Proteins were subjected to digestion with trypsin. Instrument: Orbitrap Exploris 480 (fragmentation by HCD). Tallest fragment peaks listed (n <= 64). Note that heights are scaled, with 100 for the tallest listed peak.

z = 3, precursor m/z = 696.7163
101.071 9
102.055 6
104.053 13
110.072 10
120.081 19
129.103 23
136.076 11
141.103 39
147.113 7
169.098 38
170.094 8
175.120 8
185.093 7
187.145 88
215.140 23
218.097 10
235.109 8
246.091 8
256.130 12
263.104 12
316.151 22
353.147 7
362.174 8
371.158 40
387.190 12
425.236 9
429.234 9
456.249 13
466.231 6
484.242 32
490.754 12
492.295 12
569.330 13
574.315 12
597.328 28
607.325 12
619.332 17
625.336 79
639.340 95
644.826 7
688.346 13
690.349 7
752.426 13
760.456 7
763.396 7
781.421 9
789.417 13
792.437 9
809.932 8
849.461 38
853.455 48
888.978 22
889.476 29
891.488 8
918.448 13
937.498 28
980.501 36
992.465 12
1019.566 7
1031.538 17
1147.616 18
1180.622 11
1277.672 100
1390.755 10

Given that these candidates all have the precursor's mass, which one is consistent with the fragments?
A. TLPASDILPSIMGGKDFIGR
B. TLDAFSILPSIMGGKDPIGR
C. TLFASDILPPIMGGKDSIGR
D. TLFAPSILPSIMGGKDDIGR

Final answer: A, TLPASDILPSIMGGKDFIGR. b and y ion matches: 18 for A, 3 for B, 4 for C and 3 for D.

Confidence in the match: 99%
Peak labels:
y1	175.120
y4	492.295
y5	607.325
y7	792.437
y8	849.461
y8²⁺	425.236
y9	980.501
y9²⁺	490.754
y11	1180.622
y12	1277.672
y12²⁺	639.340
y13	1390.755
y14²⁺	752.426
y15²⁺	809.932
y16²⁺	853.455
y17²⁺	888.978
y18²⁺	937.498
y18³⁺	625.336
b2	215.140
a2	187.145
int(PA-CO)	141.103
int(PA)	169.098
int(PS)	185.093
int(DF-CO)	235.109
int(MGG)	246.091
int(PAS)	256.130
int(DF)	263.104
int(SDI)	316.151
int(PASD)	371.158
int(ASDI)	387.190
int(SDIL)	429.234
int(PASDI)	484.242
int(PASDIL)	597.328
M immonium	104.053
F immonium	120.081
y17²⁺+i	889.476